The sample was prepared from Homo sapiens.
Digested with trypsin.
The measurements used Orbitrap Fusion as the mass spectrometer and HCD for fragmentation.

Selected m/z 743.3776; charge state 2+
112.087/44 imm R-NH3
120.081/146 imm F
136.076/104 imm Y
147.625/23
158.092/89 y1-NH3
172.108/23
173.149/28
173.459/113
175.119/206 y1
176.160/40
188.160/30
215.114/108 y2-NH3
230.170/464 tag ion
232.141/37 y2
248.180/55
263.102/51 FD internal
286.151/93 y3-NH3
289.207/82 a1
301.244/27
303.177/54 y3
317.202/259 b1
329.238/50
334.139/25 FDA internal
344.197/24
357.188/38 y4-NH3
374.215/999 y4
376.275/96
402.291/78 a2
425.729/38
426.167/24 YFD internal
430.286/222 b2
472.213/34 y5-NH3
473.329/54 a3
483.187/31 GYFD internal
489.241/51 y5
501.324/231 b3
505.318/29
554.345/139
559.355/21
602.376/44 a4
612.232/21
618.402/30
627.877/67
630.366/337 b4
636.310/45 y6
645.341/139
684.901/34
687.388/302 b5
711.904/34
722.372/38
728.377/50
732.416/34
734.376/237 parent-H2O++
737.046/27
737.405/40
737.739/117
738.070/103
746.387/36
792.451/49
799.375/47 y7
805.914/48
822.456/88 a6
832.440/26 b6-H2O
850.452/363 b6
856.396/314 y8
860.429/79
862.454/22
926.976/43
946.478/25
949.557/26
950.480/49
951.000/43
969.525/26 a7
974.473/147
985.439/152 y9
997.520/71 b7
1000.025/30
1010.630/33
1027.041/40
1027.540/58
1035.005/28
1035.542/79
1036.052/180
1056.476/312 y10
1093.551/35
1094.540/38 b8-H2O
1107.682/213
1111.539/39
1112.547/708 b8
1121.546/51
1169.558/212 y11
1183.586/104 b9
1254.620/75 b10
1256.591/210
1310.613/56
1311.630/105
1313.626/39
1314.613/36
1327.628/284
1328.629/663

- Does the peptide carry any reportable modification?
  Yes, this peptide carries a TMT 6/10/11-plex tag on the N-terminus.

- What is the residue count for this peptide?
  It has 12 residues.

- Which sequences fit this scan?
  [TMT6plex]-SLAEGYFDAAGR
Estimated probability: 0.99

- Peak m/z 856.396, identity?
  m/z 856.396 corresponds to y8, i.e. the last 8 residues (GYFDAAGR), charge 1+.